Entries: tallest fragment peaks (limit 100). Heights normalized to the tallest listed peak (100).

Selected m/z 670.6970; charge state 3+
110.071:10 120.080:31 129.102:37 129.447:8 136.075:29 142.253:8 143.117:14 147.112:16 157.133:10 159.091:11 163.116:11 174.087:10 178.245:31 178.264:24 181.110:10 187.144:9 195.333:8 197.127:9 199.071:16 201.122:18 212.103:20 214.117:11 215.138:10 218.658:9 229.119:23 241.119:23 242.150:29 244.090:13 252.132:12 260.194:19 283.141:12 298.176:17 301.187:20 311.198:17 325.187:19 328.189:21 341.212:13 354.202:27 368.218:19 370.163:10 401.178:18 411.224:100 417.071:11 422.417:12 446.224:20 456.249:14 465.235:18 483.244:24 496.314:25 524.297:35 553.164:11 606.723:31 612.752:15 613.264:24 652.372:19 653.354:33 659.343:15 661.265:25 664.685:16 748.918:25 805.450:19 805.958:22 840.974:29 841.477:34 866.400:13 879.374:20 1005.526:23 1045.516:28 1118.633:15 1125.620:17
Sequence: NSQAILQHLNQFDQILK
Reliability: firm, 99%
Competing matches: none found
Chemical formula: C89H144N26O27 | Calculated monoisotopic mass: 2009.0694 Da | Error: -0.1 ppm | Share of listed intensity explained: 24% | Bonds covered: 8 of 16 | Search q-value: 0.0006 | Measured neutral mass: 2009.069 Da
Assignments:
- H immonium, 110.071
- F immonium, 120.080
- y1-H2O, 129.102
- y1, 147.112
- a2, 174.087
- y3(2+), 187.144
- y2, 260.194
- b4, 401.178
- p-H2O(3+), 664.685
- y12(2+), 748.918
- y13(2+), 805.450
- y13(2+) iso1, 805.958
- y14(2+), 840.974
- y14(2+) iso1, 841.477
- y8, 1005.526
- y9, 1118.633

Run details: Proteolysis was carried out with trypsin. Fragmented using HCD.